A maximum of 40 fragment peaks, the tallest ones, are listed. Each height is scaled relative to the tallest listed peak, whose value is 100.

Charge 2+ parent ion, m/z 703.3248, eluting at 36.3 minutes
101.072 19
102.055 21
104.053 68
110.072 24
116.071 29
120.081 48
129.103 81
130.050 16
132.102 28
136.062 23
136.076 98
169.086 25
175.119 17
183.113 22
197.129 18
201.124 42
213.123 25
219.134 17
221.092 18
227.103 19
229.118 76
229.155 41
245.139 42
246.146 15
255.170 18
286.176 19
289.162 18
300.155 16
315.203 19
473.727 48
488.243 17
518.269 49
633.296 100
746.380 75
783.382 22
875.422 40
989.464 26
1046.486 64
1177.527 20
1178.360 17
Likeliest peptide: LDMGNEIDTQNR
Match probability: 0.99
Mods: none; Elemental formula: C55H92N18O23S; Backbone bonds with an ion: 9 of 11; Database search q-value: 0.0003; Source protein: Synaptosomal-associated protein 25 (Snap25, P60879); Neutral mass: 1404.635 Da; Stretches of unproven order: L1-D2, T9-Q10
Fragment matches:
  101.072 immonium Q
  102.055 immonium E
  104.053 immonium M
  175.119 y1
  201.124 a2
  229.118 b2
  289.162 y2
  518.269 y4
  633.296 y5
  746.380 y6
  875.422 y7
  989.464 y8
  1046.486 y9
  1177.527 y10

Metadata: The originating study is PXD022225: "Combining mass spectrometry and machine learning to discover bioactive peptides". In terms of species, the sample is from Mus musculus. Recorded for this sample: material: brain; strain: C57BL/KS; genotype: Lepr db/+; health: lean control; time: age 15 weeks. The samples were not digested with a protease. These are HCD spectra.